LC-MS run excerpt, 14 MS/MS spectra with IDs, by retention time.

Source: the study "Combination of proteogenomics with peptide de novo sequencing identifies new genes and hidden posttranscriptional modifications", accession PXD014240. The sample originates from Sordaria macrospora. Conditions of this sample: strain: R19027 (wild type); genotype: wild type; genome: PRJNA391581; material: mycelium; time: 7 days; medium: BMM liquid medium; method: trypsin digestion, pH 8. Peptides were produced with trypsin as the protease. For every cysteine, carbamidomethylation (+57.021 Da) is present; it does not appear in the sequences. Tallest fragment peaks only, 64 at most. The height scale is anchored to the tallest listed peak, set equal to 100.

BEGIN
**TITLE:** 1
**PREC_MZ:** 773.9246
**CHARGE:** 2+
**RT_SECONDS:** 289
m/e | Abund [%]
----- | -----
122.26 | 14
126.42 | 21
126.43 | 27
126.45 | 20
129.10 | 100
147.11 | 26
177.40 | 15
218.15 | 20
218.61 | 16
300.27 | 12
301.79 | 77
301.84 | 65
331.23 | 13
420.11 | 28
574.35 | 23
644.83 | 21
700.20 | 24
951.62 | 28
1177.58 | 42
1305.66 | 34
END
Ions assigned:
mz,ion
147.11,y1+ +K
218.15,y2+ +A
331.23,y3+ +L
574.35,y5+ +KD
1177.58,y11+
1305.66,y12+ +Q
129.10,y1-H2O+
644.83,y12-NH3++
Candidates, best first:
* KLQANSTTEKDLAK, 90%
Elemental formula: C65H115N19O24 | Stretches of unproven order: K1-L2, A4-E9, K10-D11

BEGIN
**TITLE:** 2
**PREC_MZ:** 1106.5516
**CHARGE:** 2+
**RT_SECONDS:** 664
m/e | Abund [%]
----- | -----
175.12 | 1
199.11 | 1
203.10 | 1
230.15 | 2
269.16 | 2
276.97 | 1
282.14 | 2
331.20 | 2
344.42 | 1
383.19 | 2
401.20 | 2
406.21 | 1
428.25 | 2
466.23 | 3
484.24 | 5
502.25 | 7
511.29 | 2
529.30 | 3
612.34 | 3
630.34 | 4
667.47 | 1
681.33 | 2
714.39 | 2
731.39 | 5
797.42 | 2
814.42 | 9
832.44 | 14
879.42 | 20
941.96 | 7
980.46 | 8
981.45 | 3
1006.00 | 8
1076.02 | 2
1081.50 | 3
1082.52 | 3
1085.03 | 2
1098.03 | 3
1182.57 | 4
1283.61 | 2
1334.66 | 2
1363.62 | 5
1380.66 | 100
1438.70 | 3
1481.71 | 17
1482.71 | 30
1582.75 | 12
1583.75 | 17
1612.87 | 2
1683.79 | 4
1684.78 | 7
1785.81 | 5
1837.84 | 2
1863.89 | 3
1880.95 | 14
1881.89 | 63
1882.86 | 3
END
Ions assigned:
mz,ion
175.12,y1+ +R
406.21,y4+ +SSG
681.33,y7+ +TSS
879.42,y9+ +PT
980.46,y10+ +T
1081.50,y11+ +T
1182.57,y12+ +T
1283.61,y13+ +T
1380.66,y14+ +P
1481.71,y15+ +T
1582.75,y16+ +T
1683.79,y17+ +T
1881.89,y19+ +PT
203.10,b2+ +TT
331.20,b3+ +K
428.25,b4+ +P
529.30,b5+ +T
630.34,b6+ +T
731.39,b7+ +T
832.44,b8+ +T
1363.62,y14-NH3+
1863.89,y19-H2O+
511.29,b5-H2O+
612.34,b6-H2O+
814.42,b8-H2O+
1098.03,parent-NH3++
199.11,internal PT
230.15,internal TK
401.20,internal PTTT
502.25,internal PTTTT
1583.75,y16+ isotope
1684.78,y17+ isotope
Candidates, best first:
* TTKPTTTTPTTTTPTTSSSSGR, 99%
Elemental formula: C89H154N26O39 | Stretches of unproven order: P14-T15, T16-S18, S19-G21

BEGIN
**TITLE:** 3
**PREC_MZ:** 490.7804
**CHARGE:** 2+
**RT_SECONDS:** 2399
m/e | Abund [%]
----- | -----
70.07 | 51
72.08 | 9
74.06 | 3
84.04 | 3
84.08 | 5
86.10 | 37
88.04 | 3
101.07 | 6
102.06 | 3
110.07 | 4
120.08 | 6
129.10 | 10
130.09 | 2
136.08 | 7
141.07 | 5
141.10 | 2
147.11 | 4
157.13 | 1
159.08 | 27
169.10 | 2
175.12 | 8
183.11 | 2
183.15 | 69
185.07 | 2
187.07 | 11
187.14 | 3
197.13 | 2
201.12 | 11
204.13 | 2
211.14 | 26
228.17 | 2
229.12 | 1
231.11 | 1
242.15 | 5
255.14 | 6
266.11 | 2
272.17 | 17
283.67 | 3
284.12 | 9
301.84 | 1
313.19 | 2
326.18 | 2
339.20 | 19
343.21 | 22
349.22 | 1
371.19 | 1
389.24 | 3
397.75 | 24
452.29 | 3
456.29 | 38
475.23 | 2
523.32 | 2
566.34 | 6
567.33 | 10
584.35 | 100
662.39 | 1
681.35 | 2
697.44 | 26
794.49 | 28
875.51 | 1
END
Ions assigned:
mz,ion
175.12,y1+ +R
272.17,y2+ +P
343.21,y3+ +A
456.29,y4+ +L
584.35,y5+ +Q
697.44,y6+ +I
349.22,y6++
794.49,y7+ +P
397.75,y7++
187.07,b2+ +DA
284.12,b3+ +P
255.14,y2-NH3+
326.18,y3-NH3+
567.33,y5-NH3+
389.24,y7-NH3++
266.11,b3-H2O+
88.04,a1+
159.08,a2+
141.10,internal AP-CO
169.10,internal AP
183.15,internal PI-CO
211.14,internal PI
242.15,internal IQ
313.19,internal QLA
339.20,internal PIQ
452.29,internal PIQL
523.32,internal PIQLA
70.07,Imm-P
84.04,Imm-Q-NH3
86.10,Imm-L/I
101.07,Imm-Q
Candidates, best first:
* DAPIQLAPR, 99%
Elemental formula: C43H73N13O13 | Stretches of unproven order: D1-A2

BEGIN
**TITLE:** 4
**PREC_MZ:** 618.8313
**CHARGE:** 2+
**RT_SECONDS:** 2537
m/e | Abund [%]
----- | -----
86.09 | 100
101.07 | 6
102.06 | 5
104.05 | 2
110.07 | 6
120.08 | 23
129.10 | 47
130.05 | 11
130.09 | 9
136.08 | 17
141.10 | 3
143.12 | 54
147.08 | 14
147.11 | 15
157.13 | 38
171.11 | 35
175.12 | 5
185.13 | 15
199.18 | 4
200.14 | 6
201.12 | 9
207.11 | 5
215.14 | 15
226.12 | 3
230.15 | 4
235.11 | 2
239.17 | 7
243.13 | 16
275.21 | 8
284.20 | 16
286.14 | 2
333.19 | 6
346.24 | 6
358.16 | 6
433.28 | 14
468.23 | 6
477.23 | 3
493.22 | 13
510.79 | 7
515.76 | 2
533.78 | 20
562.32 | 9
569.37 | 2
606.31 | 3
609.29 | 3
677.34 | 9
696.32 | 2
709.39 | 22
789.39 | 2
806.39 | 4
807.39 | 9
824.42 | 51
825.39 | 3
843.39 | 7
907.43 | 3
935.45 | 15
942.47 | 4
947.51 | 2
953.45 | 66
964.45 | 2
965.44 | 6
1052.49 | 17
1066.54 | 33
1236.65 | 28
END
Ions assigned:
mz,ion
147.11,y1+ +K
275.21,y2+ +K
346.24,y3+ +A
433.28,y4+ +S
562.32,y5+ +E
709.39,y6+ +F
824.42,y7+ +D
953.45,y8+ +E
477.23,y8++
1066.54,y9+ +L
533.78,y9++
171.11,b2+ +GL
284.20,b3+ +L
129.10,y1-H2O+
130.09,y1-NH3+
806.39,y7-H2O+
807.39,y7-NH3+
935.45,y8-H2O+
468.23,y8-H2O++
143.12,a2+
1236.65,parent+
200.14,internal AK
215.14,internal LE-CO
243.13,internal LE
358.16,internal LED
86.09,Imm-L/I
102.06,Imm-E
120.08,Imm-F
Candidates, best first:
* GLLEDFESAKK, 90%
Elemental formula: C55H89N13O19 | Stretches of unproven order: G1-L2
Further peaks fit a co-eluting peptide: ALSGTEAICWK (2+), giving b2+ 185.13, y2+ 333.19, y3+ 493.22, y4+ 606.31, y5+ 677.34, y7+ 907.43

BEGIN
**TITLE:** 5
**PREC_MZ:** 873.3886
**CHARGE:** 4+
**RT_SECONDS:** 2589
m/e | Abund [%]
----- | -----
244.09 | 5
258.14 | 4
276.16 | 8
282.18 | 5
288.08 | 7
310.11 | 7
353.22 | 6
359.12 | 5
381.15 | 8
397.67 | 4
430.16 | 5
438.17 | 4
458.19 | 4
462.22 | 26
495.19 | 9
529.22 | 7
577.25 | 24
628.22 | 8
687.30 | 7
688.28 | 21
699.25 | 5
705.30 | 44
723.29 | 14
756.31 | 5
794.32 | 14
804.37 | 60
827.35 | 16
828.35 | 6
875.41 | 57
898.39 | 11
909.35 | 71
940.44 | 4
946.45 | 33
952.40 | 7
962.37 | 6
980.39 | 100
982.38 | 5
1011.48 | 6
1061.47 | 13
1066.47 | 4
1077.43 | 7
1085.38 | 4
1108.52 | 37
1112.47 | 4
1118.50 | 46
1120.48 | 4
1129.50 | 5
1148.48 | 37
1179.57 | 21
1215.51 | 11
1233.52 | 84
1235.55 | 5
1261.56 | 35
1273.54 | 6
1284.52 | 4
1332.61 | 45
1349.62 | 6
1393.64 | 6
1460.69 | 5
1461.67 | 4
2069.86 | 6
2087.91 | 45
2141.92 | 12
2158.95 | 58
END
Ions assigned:
mz,ion
276.16,y2+ +EK
462.22,y4+ +GE
577.25,y5+ +D
705.30,y6+ +Q
804.37,y7+ +V
875.41,y8+ +A
946.45,y9+ +A
1061.47,y10+ +D
1118.50,y11+ +G
1233.52,y12+ +D
310.11,b3+ +DGH
381.15,b4+ +A
438.17,b5+ +G
495.19,b6+ +G
723.29,b8+ +PM
794.32,b9+ +A
397.67,b9++
909.35,b10+ +D
980.39,b11+ +A
1148.48,b13+ +PA
1261.56,b14+ +I
1332.61,b15+ +A
1460.69,b16+ +K
2087.91,b22+
2158.95,b23+ +A
258.14,y2-H2O+
687.30,y6-H2O+
688.28,y6-NH3+
962.37,b11-H2O+
2141.92,b23-NH3+
1120.48,a13+
244.09,internal EN
282.18,internal PAI
288.08,internal DGD
353.22,internal APAI
359.12,internal DEN
430.16,internal QDGE
628.22,internal PDENGD
Candidates, best first:
* DGHAGGPMADAPAIAKPDENGDAVDGDAAVQDGEEK, 99%
Elemental formula: C142H220N42O59S | Stretches of unproven order: D1-H3, P7-M8, P12-A13, P17-D22, G33-E34, E35-K36

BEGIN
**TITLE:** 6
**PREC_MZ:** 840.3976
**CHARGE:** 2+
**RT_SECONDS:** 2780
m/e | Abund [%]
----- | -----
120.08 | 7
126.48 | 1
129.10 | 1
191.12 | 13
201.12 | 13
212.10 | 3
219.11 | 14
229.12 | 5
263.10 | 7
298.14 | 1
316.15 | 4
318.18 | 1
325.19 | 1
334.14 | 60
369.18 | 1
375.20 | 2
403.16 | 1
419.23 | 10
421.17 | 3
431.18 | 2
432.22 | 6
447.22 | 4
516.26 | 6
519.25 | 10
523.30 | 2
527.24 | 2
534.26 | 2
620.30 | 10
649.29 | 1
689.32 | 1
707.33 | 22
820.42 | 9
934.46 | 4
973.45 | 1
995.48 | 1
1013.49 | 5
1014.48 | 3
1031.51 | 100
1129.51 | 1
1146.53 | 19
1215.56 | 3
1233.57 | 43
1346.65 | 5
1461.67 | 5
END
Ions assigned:
mz,ion
318.18,y4+
375.20,y5+ +G
432.22,y6+ +G
519.25,y7+ +S
620.30,y8+ +T
707.33,y9+ +S
820.42,y10+ +L
934.46,y11+ +N
1031.51,y12+ +P
516.26,y12++
1146.53,y13+ +D
1233.57,y14+ +S
1346.65,y15+ +I
1461.67,y16+ +D
219.11,b2+ +AF
334.14,b3+ +D
447.22,b4+ +I
534.26,b5+ +S
649.29,b6+ +D
129.10,y1-H2O+
689.32,y9-H2O+
1013.49,y12-H2O+
1014.48,y12-NH3+
1129.51,y13-NH3+
1215.56,y14-H2O+
191.12,a2+
419.23,a4+
201.12,internal IS
212.10,internal PN
229.12,internal DI
263.10,internal FD
298.14,internal DIS-H2O
316.15,internal DIS
325.19,internal PNL
431.18,internal DISD
120.08,Imm-F
Candidates, best first:
* AFDISDPNLSTSGGGGGK, 99%
Elemental formula: C70H110N20O28 | Stretches of unproven order: A1-F2, G15-K18

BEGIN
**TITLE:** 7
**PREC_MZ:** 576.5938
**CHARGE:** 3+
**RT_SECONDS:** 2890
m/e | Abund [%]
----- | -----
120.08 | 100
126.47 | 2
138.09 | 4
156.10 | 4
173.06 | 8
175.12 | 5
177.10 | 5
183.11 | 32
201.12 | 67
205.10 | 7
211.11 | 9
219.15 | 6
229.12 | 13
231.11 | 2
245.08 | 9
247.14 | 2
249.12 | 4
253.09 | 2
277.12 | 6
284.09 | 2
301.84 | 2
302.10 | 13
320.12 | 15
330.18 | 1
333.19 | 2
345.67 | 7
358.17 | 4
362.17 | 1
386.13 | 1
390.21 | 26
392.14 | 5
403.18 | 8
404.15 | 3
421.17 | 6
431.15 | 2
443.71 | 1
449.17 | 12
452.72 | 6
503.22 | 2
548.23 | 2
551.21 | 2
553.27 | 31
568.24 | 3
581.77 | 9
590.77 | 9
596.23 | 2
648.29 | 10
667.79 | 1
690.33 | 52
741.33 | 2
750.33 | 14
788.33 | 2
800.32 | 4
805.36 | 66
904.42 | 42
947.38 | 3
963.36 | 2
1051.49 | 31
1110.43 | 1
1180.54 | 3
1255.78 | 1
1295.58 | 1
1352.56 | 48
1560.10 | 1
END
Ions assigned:
mz,ion
175.12,y1+ +R
333.19,y3+ +GT
390.21,y4+ +G
553.27,y5+ +Y
690.33,y6+ +H
345.67,y6++
805.36,y7+ +D
403.18,y7++
904.42,y8+ +V
452.72,y8++
1051.49,y9+ +F
1180.54,y10+ +E
590.77,y10++
648.29,y11++ +D
750.33,y13++ +FG
229.12,b2+ +EV
548.23,b5+ +FGD
788.33,y7-NH3+
443.71,y8-H2O++
581.77,y10-H2O++
667.79,y12-H2O++
741.33,y13-H2O++
211.11,b2-H2O+
358.17,b3-H2O+
201.12,a2+
173.06,internal GD
177.10,internal FG-CO
205.10,internal FG
219.15,internal VF-CO
245.08,internal DE
247.14,internal VF
249.12,internal EF-CO
253.09,internal DH
277.12,internal EF
284.09,internal GDE-H2O
302.10,internal GDE
320.12,internal FGD
362.17,internal FVD
392.14,internal DEF
449.17,internal FGDE
Candidates, best first:
* EVFGDEFVDHYGGTR, 99%
Elemental formula: C77H106N20O26 | Stretches of unproven order: E1-V2, F3-G4, G13-T14

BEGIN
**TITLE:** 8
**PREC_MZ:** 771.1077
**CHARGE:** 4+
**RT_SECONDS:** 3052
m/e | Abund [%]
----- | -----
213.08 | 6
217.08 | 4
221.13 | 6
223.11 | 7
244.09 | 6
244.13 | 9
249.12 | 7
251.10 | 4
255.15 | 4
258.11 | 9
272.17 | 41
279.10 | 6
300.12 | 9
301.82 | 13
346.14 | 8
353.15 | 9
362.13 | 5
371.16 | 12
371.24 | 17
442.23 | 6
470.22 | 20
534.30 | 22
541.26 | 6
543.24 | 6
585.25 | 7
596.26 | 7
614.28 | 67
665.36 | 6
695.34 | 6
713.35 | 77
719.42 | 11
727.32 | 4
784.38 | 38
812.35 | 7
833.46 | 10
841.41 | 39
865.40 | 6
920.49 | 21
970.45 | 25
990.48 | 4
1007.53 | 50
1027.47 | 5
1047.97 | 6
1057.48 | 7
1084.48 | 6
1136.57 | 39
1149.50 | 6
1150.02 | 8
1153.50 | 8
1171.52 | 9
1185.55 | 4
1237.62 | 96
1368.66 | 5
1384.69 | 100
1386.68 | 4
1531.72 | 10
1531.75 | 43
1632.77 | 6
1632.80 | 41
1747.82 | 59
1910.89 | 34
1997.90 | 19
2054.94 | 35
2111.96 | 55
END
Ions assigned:
mz,ion
272.17,y2+ +PR
371.24,y3+ +V
534.30,y4+ +Y
719.42,y6+ +GK
833.46,y7+ +N
920.49,y8+ +S
1007.53,y9+ +S
1136.57,y10+ +E
1237.62,y11+ +T
1384.69,y12+ +F
1531.75,y13+ +F
1632.80,y14+ +T
1747.82,y15+ +D
1910.89,y16+ +Y
2054.94,y18+ +GS
2111.96,y19+ +G
244.13,b2+ +KD
543.24,b5+ +PDS
614.28,b6+ +A
713.35,b7+ +V
784.38,b8+ +A
841.41,b9+ +G
970.45,b10+ +E
1027.47,b11+ +G
1171.52,b13+ +GS
255.15,y2-NH3+
865.40,y15-H2O++
1047.97,y19-NH3++
695.34,b7-H2O+
217.08,internal DT
221.13,internal TF-CO
223.11,internal SY-CO
244.09,internal GEG
249.12,internal TF
251.10,internal SY
258.11,internal AGE
279.10,internal YD
300.12,internal PDS
346.14,internal SSNG
371.16,internal PDSA
470.22,internal PDSAV
541.26,internal PDSAVA
Candidates, best first:
* KDPDSAVAGEGGSYDTFFTESSNGKYVPR, 99%
Elemental formula: C134H197N35O49 | Stretches of unproven order: K1-D2, P3-S5, G12-S13, G24-K25, P28-R29

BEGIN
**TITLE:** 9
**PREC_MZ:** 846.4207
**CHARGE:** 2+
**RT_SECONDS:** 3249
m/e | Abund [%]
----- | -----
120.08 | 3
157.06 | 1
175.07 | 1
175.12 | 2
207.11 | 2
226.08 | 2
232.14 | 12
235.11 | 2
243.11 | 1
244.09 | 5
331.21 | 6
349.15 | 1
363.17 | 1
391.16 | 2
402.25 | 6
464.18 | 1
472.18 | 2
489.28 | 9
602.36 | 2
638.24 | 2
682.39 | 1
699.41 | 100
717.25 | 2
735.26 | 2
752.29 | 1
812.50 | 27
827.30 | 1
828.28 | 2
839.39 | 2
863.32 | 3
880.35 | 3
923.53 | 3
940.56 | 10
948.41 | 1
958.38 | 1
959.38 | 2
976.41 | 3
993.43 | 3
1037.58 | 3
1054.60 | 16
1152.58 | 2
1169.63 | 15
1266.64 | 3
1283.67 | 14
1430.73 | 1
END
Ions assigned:
mz,ion
175.12,y1+ +R
232.14,y2+ +G
331.21,y3+ +V
402.25,y4+ +A
489.28,y5+ +S
602.36,y6+ +L
699.41,y7+ +P
812.50,y8+ +L
940.56,y9+ +Q
1054.60,y10+ +N
1169.63,y11+ +D
1283.67,y12+ +N
1430.73,y13+ +F
175.07,b2+ +SS
638.24,b6+
752.29,b7+ +N
880.35,b8+ +Q
993.43,b9+ +L
682.39,y7-NH3+
923.53,y9-NH3+
1037.58,y10-NH3+
1266.64,y12-NH3+
157.06,b2-H2O+
244.09,b3-H2O+
391.16,b4-H2O+
735.26,b7-NH3+
863.32,b8-NH3+
976.41,b9-NH3+
207.11,internal SF-CO
235.11,internal SF
243.11,internal NQ
349.15,internal SFN
464.18,internal SFND
472.18,internal NDNQ
120.08,Imm-F
Candidates, best first:
* SSSFNDNQLPLSAVGR, 99%
Elemental formula: C71H114N22O26 | Stretches of unproven order: none

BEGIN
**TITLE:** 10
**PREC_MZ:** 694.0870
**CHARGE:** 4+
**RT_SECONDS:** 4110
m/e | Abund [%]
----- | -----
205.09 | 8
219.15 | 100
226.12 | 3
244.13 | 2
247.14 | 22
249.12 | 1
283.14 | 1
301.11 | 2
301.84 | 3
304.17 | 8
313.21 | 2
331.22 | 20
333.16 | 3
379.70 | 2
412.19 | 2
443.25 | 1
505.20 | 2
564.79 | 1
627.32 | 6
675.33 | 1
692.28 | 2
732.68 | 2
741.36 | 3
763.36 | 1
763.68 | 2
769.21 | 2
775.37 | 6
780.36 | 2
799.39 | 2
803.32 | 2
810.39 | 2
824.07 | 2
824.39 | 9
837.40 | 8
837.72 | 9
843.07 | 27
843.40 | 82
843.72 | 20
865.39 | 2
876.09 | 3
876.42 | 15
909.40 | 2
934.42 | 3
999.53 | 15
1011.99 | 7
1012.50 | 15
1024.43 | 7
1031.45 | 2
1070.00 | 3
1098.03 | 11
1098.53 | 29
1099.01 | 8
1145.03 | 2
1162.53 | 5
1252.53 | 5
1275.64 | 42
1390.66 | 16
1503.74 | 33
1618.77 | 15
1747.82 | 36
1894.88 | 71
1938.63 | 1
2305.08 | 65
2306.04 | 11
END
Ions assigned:
mz,ion
331.22,y2+ +RR
379.70,y6++
999.53,y8+ +LQ
564.79,y9++ +E
1275.64,y10+ +F
1390.66,y11+ +D
1503.74,y12+ +L
1618.77,y13+ +D
1747.82,y14+ +E
1894.88,y15+ +F
1011.99,y16++ +K
1098.03,y18++ +GD
824.07,y20+++ +FQ
843.07,y21+++ +G
876.09,y22+++ +V
247.14,b2+ +FV
304.17,b3+ +G
313.21,y2-H2O+
627.32,y5-NH3+
741.36,y6-NH3+
2305.08,y19-H2O+
2306.04,y19-NH3+
219.15,a2+
244.13,internal DK
301.11,internal QGD
333.16,internal GFQ
Candidates, best first:
* FVGFQGDKFEDLDFELQNPTDRR, 99%
Elemental formula: C124H181N33O40 | Stretches of unproven order: F4-Q5, G6-D7, L16-Q17, N18-D21

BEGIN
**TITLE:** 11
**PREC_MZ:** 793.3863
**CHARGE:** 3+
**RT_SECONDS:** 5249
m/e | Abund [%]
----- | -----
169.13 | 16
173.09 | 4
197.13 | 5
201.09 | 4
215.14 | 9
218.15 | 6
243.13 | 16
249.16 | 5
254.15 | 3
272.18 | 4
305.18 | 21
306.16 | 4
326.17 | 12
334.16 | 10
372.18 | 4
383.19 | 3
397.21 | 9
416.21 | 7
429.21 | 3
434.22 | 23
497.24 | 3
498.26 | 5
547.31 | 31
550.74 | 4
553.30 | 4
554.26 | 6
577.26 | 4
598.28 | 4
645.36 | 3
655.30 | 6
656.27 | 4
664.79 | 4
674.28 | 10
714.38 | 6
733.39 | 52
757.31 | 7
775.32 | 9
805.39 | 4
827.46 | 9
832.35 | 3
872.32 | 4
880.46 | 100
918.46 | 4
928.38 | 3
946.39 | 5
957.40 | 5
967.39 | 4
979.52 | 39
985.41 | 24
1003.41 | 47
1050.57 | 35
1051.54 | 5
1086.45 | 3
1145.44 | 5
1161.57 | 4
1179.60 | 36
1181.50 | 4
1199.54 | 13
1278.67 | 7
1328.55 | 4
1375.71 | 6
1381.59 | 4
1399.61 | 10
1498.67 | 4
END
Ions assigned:
mz,ion
218.15,y2+ +AK
305.18,y3+ +S
434.22,y4+ +E
547.31,y5+ +I
733.39,y6+ +W
880.46,y7+ +F
979.52,y8+ +V
1050.57,y9+ +A
1179.60,y10+ +E
1278.67,y11+ +V
1375.71,y12+ +P
918.46,y18++
243.13,b2+ +IE
372.18,b3+ +E
429.21,b4+ +G
674.28,b7+ +GGM
775.32,b8+ +T
832.35,b9+ +G
946.39,b11+ +GG
1003.41,b12+ +G
1199.54,b14+ +PV
1399.61,b16+ +EA
1498.67,b17+ +V
416.21,y4-H2O+
656.27,b7-H2O+
757.31,b8-H2O+
928.38,b11-H2O+
985.41,b12-H2O+
1181.50,b14-H2O+
1381.59,b16-H2O+
215.14,a2+
173.09,internal EA-CO
197.13,internal PV
201.09,internal EA
254.15,internal GPV
306.16,internal FW-CO
326.17,internal PVE
334.16,internal FW
383.19,internal GPVE
Candidates, best first:
* IEEGGGMTGGGGPVEAVFWIESAK, 99%
Elemental formula: C105H160N26O35S | Stretches of unproven order: I1-E2, A23-K24

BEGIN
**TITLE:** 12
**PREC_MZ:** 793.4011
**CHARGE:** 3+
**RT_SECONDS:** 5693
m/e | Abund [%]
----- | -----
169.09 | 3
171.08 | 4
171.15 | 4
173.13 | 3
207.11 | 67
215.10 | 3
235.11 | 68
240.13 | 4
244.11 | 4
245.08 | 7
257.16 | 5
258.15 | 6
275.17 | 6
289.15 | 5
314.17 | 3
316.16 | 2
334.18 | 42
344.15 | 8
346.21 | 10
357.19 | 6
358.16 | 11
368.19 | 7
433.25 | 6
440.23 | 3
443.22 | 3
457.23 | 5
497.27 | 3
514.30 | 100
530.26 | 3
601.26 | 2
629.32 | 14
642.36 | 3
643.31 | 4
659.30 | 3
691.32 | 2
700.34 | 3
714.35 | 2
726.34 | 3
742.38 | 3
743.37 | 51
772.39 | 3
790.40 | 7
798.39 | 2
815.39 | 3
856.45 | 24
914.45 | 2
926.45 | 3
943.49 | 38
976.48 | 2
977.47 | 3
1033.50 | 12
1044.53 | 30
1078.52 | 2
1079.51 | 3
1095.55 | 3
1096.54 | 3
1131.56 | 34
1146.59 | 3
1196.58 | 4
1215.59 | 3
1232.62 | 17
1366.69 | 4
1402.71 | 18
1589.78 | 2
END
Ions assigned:
mz,ion
275.17,y2+ +QK
346.21,y3+ +A
514.30,y5+ +PA
629.32,y6+ +D
743.37,y7+ +N
856.45,y8+ +L
943.49,y9+ +S
1044.53,y10+ +T
1131.56,y11+ +S
1232.62,y12+ +T
1402.71,y14+ +GL
235.11,b2+ +SF
334.18,b3+ +V
433.25,b4+ +V
790.40,b7+ +DEL
976.48,b8+ +W
1033.50,b9+ +G
1146.59,b10+ +L
257.16,y2-H2O+
258.15,y2-NH3+
497.27,y5-NH3+
726.34,y7-NH3+
926.45,y9-NH3+
1215.59,y12-NH3+
316.16,b3-H2O+
530.26,b5-H2O+
659.30,b6-H2O+
772.39,b7-H2O+
207.11,a2+
215.10,internal VD
240.13,internal PAA
244.11,internal WG
245.08,internal DE
314.17,internal VVD
344.15,internal VDE
357.19,internal LWG
358.16,internal DEL
368.19,internal PAAQ
443.22,internal VVDE
457.23,internal VDEL
Candidates, best first:
* SFVVDELWGLTSTSLNDPAAQK, 99%
Elemental formula: C106H164N26O36 | Stretches of unproven order: S1-F2, D5-L7, P18-A19, Q21-K22

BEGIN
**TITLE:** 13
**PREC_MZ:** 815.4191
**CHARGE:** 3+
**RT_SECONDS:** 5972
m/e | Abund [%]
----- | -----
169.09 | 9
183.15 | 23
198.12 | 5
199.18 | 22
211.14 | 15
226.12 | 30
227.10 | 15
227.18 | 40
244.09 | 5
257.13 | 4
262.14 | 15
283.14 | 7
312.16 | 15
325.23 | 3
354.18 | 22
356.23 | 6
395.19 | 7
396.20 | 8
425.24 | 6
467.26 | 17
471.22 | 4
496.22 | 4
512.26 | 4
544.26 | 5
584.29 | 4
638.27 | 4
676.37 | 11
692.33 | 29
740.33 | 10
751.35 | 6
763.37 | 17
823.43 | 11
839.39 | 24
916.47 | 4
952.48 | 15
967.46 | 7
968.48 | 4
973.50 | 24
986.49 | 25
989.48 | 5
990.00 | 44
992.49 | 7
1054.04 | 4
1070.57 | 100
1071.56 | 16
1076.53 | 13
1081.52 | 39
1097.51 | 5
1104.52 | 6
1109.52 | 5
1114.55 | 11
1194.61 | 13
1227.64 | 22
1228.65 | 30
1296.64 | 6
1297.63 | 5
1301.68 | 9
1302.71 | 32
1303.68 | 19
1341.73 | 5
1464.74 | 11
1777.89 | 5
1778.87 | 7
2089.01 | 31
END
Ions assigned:
mz,ion
262.14,y2+ +DK
676.37,y6+
823.43,y7+ +F
986.49,y8+ +Y
1114.55,y9+ +Q
1227.64,y10+ +L
989.48,y17++
211.14,b2+ +LP
467.26,b4+ +QQ
967.46,b9+
1104.52,b10+ +H
968.48,y8-H2O+
1097.51,y9-NH3+
2089.01,y18-NH3+
544.26,b10-NH3++
183.15,a2+
1076.53,a10+
283.14,internal QPG
354.18,internal PQQ
638.27,internal PGQMSH
Candidates, best first:
* LPQQPGQMSHILQYFGMLLDK, 99%
Elemental formula: C111H174N28O30S2 | Stretches of unproven order: L1-P2, P5-S9, G16-L19, D20-K21

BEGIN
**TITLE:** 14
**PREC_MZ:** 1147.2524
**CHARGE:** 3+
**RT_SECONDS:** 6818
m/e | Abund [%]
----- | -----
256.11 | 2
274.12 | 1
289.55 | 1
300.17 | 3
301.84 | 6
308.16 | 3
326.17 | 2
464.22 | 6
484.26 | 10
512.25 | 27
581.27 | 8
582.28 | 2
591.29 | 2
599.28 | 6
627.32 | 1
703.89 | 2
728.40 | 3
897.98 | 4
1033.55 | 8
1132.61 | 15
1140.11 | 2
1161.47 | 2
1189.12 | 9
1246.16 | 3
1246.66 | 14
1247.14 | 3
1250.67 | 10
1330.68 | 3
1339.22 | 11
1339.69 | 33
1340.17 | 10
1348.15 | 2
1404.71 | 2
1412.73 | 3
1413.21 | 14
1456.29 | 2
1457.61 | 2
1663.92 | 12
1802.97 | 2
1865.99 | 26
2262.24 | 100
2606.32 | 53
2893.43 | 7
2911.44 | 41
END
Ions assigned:
mz,ion
728.40,y7+
1250.67,y12+
703.89,y13++ +R
1663.92,y16+ +GSL
897.98,y17++ +M
1865.99,y18+ +A
1033.55,y20++ +SI
2262.24,y22+ +PV
1189.12,y23++ +D
1246.16,y24++ +N
2606.32,y25+ +D
1412.73,y27++ +FA
2911.44,y28+ +S
1330.68,y26-NH3++
2893.43,y28-H2O+
326.17,b3-NH3+
512.25,b4-NH3+
599.28,b5-NH3+
1161.47,b10-NH3+
1348.15,b25-NH3++
274.12,internal WS
300.17,internal LW
Candidates, best first:
* QTLWSFADNDPVSIAMGSLRPLSPQPSAAVQR, 90%
Elemental formula: C151H239N43O47S | Stretches of unproven order: Q1-W4, F6-A7, P11-V12, S13-I14, G17-L19, P21-Q25, P26-R32